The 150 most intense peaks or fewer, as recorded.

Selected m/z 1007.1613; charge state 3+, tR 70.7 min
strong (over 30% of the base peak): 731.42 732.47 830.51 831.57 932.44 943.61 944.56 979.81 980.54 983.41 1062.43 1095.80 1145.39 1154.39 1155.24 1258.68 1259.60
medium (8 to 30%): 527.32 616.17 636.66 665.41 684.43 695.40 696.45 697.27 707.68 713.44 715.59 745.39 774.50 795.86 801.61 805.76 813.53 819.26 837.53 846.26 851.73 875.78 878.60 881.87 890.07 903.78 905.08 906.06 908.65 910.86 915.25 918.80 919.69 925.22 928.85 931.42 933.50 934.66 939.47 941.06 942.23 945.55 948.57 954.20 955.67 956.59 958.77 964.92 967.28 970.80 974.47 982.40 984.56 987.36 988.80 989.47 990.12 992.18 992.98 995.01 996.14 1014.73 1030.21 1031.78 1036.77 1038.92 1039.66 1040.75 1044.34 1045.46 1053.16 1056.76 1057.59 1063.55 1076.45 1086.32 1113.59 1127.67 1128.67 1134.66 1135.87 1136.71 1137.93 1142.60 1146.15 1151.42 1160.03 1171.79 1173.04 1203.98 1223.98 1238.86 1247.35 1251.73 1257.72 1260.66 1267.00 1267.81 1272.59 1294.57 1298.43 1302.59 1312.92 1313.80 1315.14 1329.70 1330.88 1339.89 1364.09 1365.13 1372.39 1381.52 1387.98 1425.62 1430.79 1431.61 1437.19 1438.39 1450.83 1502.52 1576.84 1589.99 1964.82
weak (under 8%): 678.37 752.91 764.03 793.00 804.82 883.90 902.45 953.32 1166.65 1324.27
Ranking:
* ILNGESVSDM(ox)PVATSDDTDIIVNEDILK | 0.99
PTMs: oxidation on M10 | Calculated mass: 3018.4591 Da | Precursor mass error: +1.0 ppm | Share of listed intensity explained: 39% | Bond coverage: 14 of 27 | Precursor neutral mass: 3018.462 Da
Fragment ions: b_5 at 527.32 | b_7-H2O at 695.40 | b_7-NH3 at 696.45 | b_7-NH3 M+1 at 697.27 | b_7 at 713.44 | y_6 at 731.42 | y_6 M+1 at 732.47 | y_7-NH3 at 813.53 | y_7 at 830.51 | y_7 M+1 at 831.57 | y_15²⁺ at 846.26 | b_18²⁺ at 925.22 | y_8 at 943.61 | y_18²⁺ at 979.81 | b_10-NH3 at 1045.46 | y_19²⁺ at 1053.16 | y_9 at 1056.76 | b_10 at 1062.43 | b_10 M+1 at 1063.55 | b_21²⁺ at 1095.80 | b_11-NH3 at 1142.60 | b_22²⁺ at 1145.39 | y_21²⁺ at 1154.39 | y_10 at 1171.79 | y_23²⁺ at 1247.35 | b_12 at 1258.68 | b_12 M+1 at 1259.60 | b_25²⁺ at 1324.27 | b_13 at 1329.70 | b_13 M+1 at 1330.88 | b_14 at 1430.79 | b_14 M+1 at 1431.61 | b_27²⁺ at 1437.19

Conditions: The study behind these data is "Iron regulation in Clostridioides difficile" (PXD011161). The material is from Clostridioides difficile 050-P50-2011. The study examines how Clostridioides difficile adapts to iron limitation and what role the ferric uptake regulator Fur plays, using transcriptomics, proteomics and metabolomics. Wild type and a fur mutant were grown in minimal medium with low (0.2 µM) or high (15 µM) iron and harvested in exponential phase. Protease for the digest: trypsin. Mass spectrometer LTQ Orbitrap Elite, fragmentation CID. Expect fragment mass errors of up to 0.5 m/z.